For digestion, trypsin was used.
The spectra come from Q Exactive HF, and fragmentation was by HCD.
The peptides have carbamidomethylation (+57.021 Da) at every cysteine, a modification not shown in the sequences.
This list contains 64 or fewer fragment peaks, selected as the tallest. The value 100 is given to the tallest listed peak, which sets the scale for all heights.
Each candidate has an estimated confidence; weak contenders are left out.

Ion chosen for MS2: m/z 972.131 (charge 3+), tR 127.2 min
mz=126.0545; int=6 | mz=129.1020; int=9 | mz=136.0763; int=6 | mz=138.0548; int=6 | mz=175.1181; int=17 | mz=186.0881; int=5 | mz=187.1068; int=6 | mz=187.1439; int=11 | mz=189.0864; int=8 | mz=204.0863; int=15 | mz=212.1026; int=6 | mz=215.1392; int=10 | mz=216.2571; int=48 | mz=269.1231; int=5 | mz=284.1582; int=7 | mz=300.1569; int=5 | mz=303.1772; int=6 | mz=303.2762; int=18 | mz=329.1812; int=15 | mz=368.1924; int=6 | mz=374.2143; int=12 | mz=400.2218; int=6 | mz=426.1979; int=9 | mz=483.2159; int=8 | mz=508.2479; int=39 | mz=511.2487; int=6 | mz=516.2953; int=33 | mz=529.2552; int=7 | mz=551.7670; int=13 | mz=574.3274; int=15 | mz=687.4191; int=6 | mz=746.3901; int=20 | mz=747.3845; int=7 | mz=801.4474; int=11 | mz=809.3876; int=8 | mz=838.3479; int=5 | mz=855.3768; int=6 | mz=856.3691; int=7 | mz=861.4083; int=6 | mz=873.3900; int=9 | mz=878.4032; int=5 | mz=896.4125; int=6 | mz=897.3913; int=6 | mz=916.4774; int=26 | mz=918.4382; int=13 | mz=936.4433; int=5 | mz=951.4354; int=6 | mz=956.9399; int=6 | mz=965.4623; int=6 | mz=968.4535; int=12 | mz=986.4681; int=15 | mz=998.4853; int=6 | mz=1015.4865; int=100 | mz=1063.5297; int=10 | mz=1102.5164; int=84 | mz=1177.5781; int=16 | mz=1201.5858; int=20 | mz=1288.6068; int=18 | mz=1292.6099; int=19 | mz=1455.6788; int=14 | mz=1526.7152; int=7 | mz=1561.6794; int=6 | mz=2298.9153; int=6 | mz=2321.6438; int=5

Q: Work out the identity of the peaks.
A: 175.1181 -> y(1)+ | 186.0881 -> int. NA | 187.1068 -> int. SV | 187.1439 -> a(2)+ | 189.0864 -> int. TS | 212.1026 -> int. PN | 215.1392 -> b(2)+ | 269.1231 -> int. GPN | 284.1582 -> int. VSP | 300.1569 -> int. DAL | 329.1812 -> b(3)+ | 368.1924 -> int. GPNV | 400.2218 -> b(4)+ | 426.1979 -> int. PNVD | 483.2159 -> int. PNVDG | 508.2479 -> y(9)++ | 511.2487 -> b(5)-H2O+ | 516.2953 -> y(4)+ | 529.2552 -> b(5)+ | 551.7670 -> y(10)++ | 746.3901 -> y(6)+ | 855.3768 -> b(9)-H2O+ | 856.3691 -> b(9)-NH3+ | 861.4083 -> y(7)+ | 873.3900 -> b(9)+ | 918.4382 -> y(8)+ | 936.4433 -> y(18)++ | 968.4535 -> b(10)-H2O+ | 986.4681 -> b(10)+ | 1015.4865 -> y(9)+ | 1102.5164 -> y(10)+ | 1201.5858 -> y(11)+ | 1288.6068 -> y(12)+

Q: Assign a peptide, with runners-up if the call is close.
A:
1. TLNAEGTDALGPNVDGTSVSPGDTEPMIR: 0.99

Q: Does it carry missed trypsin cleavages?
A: The peptide contains none.

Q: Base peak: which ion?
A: m/z 1015.4865 is y(9)+: the last 9 residues (PGDTEPMIR), charge 1+.

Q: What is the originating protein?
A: Cytospin-B (SPECC1, Q5M775), residues 199 to 227.